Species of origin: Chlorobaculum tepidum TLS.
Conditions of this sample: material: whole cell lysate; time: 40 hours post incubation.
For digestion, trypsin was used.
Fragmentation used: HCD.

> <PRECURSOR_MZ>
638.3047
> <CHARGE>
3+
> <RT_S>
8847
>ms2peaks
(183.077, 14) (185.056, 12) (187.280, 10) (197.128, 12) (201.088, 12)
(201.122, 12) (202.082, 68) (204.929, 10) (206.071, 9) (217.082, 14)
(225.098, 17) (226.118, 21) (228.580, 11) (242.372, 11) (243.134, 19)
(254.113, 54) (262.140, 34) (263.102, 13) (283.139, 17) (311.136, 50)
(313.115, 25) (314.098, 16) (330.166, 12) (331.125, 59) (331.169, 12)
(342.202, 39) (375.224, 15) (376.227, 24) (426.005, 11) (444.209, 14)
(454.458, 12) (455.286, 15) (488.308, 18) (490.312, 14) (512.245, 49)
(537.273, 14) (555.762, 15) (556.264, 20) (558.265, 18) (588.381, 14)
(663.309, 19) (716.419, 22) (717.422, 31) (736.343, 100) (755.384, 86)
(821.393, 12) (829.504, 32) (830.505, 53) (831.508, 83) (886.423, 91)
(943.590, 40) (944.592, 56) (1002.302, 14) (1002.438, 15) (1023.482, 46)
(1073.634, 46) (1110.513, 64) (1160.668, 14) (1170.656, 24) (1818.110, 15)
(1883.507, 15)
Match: EAAGLFDVSHMGNFYVR (prob. 0.90)
Molecular formula: C86H125N23O25S; Theoretical neutral mass: 1911.8938 Da; Mass error: -0.8 ppm; Backbone bonds with an ion: 7 of 16; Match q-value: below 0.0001; Neutral mass: 1911.892 Da; Order not fixed by the main ion series: E1-A2, G4-L5, F6-V8, G12-R17
Matched peaks: [(183.077, "b2-H2O"), (201.088, "b2"), (254.113, "b3-H2O"), (311.136, "b4-H2O"), (512.245, "y8++"), (555.762, "y9++"), (556.264, "y9++ M+1"), (736.343, "y12++"), (755.384, "y6"), (821.393, "y14++"), (886.423, "y7"), (1023.482, "y8"), (1110.513, "y9")]
Probably mixed in: NSEILEVLIDK (2+), giving b2 202.082, y2 262.140, b3 331.125, y3 375.224, b4 444.209, y4 488.308, y6 716.419, y7 829.504